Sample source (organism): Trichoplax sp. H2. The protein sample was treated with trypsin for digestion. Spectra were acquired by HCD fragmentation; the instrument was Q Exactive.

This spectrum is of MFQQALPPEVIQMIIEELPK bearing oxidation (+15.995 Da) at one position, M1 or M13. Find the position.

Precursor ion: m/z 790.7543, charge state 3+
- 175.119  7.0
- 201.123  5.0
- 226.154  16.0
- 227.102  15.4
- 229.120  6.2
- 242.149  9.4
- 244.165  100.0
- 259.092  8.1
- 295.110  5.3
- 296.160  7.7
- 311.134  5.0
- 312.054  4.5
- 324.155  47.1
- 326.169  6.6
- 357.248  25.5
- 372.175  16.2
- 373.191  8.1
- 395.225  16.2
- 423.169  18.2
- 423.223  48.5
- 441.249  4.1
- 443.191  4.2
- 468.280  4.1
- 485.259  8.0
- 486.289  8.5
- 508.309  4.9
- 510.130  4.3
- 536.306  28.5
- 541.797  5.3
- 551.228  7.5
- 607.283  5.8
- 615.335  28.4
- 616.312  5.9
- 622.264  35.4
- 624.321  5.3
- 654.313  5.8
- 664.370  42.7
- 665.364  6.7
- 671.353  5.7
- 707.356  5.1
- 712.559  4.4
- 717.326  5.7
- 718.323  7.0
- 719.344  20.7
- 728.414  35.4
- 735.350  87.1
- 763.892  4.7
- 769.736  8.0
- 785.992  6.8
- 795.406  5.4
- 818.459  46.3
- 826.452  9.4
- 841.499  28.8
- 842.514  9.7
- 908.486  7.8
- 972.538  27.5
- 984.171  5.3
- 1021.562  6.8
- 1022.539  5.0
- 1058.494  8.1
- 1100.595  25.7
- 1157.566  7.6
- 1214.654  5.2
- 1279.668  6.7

When tested against b5 at 622.264, b6 at 735.350 and y14++ at 818.459, the placement at M1 holds and the placement at M13 does not. M1 bears the modification, and the peptide is M[Oxidation]FQQALPPEVIQMIIEELPK.

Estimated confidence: very strong
Ion assignments: 226.154 y2-H2O | 227.102 int. PE | 242.149 int. IQ | 244.165 y2 | 259.092 int. EE | 295.110 b2 | 324.155 int. PPE | 326.169 int. PEV | 357.248 y3 | 372.175 int. IEE | 373.191 int. IQM | 423.169 b3 | 423.223 int. PPEV | 468.280 y4-H2O | 485.259 int. IIEE | 486.289 y4 | 536.306 int. PPEVI | 541.797 y9-H2O++ | 551.228 b4 | 615.335 y5 | 622.264 b5 | 671.353 b6-CH4SO | 707.356 a6 | 717.326 b6-H2O | 718.323 b6-NH3 | 728.414 y6 | 735.350 b6 | 818.459 y14++ | 841.499 y7 | 972.538 y8 | 1058.494 b9 | 1100.595 y9 | 1157.566 b10